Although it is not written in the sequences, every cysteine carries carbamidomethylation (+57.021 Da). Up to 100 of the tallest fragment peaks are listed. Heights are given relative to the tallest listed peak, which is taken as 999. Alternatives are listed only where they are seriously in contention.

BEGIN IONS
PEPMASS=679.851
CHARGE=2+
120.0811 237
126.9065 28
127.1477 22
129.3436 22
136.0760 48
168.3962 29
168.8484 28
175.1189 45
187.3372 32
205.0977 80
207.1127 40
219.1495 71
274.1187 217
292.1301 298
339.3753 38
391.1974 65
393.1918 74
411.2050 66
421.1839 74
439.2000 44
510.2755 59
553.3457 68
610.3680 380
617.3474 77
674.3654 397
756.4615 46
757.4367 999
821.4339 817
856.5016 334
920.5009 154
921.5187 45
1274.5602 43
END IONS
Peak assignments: [(175.1189, "y1 +R"), (617.3474, "y5"), (674.3654, "y6 +G"), (821.4339, "y7 +F"), (920.5009, "y8 +V"), (205.0977, "b2 +FG"), (292.1301, "b3 +S"), (439.2000, "b4 +F"), (553.3457, "y5-CH4SO"), (610.3680, "y6-CH4SO"), (757.4367, "y7-CH4SO"), (856.5016, "y8-CH4SO"), (274.1187, "b3-H2O"), (421.1839, "b4-H2O"), (411.2050, "a4"), (391.1974, "GSFV internal"), (120.0811, "F immonium")]
Best hit: FGSFVFGPVVM[Oxidation]R (prob. 99%)
Modifications: oxidation on M11 | Calculated mass: 1357.6853 Da | Intensity explained: 87% | Protein match: Pentatricopeptide repeat-containing protein 2, mitochondrial-like (LOC113504744, A0A7E5WRQ0) | Protein positions: 113-124 | Measured neutral mass: 1357.687 Da

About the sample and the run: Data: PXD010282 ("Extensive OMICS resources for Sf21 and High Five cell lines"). Species in the dataset: Spodoptera frugiperda and Trichoplusia ni. Experimental condition: strain: High Five; material: cells; extract: tryptic peptides, high pH reversed-phase prefractionated; method: MaxQuant Andromeda peak list, HCD FTMS. Protease: trypsin. Fragment peaks have been charge-reduced to 1+ wherever their charge could be determined.